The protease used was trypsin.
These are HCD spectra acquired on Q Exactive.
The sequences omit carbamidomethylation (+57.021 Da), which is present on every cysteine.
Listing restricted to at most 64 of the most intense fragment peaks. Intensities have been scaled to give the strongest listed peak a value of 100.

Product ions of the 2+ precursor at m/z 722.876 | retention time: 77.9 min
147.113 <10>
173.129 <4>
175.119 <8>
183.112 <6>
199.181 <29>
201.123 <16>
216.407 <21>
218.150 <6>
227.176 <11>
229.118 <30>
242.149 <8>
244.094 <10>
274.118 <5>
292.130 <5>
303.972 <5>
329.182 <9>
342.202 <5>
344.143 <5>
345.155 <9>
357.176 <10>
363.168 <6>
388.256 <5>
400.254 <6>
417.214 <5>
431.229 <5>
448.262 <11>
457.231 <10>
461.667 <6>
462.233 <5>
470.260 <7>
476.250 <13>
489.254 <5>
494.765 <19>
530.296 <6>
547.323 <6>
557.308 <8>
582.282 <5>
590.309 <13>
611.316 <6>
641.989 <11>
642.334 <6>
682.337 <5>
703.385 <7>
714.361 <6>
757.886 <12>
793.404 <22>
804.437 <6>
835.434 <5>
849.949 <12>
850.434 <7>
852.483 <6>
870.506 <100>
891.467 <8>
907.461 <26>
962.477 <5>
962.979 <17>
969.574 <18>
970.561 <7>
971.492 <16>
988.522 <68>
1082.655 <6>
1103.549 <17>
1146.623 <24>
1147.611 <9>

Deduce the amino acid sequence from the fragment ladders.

Given a precursor m/z of 722.876 and a charge of 2+, the neutral mass equals 1443.737 Da.

Reading from the C-terminal end, the y series starts at water plus a proton (19.018):
y1 175.119: +156.101 = R
y3 489.254: +314.135 = a gap that fits Q + W (order open)
y4 590.309: +101.055 = T
y5 703.385: +113.076 = L/I
y6 804.437: +101.052 = T
y7 891.467: +87.030 = S
y8 988.522: +97.055 = P
y9 1103.549: +115.027 = D
Interval from the last y ion to the full peptide (MH+): 341.20 = a stretch that the mass alone does not identify

From the N-terminus, the b series, with one proton (1.007) as its origin:
b2 229.118: +228.111 = a gap that fits D + L/I, or E + V, or M + P (order open)
b3 342.202: +113.084 = L/I
b4 457.231: +115.029 = D

Partial sequence: <gap 228.111>LDPSTLT<gap 314.135>R. Read L as L or I.

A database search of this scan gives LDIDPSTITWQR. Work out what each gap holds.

The gap of 228.111 is LD, calculated 228.111.
The gap of 314.135 is WQ, calculated 314.138.
The whole peptide comes to 1443.736 Da, against 1443.737 measured.

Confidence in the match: 99%
Identified fragments: 988.522 [y8], 229.118 [b2], 494.765 [y8 2+], 1103.549 [y9], 201.123 [a2], 971.492 [y8-NH3], 590.309 [y4], 457.231 [b4], 891.467 [y7], 175.119 [y1], 703.385 [y5], 804.437 [y6], 714.361 [prec-NH3 2+], 344.143 [DID internal], 489.254 [y3], 342.202 [b3]
Apparently also in the isolation window: FGSALVPTGNLQLK (2+), giving 147.113 [y1], 292.130 [b3], 363.168 [b4], 388.256 [y3], 476.250 [b5], 870.506 [y8], 969.574 [y9], 1082.655 [y10]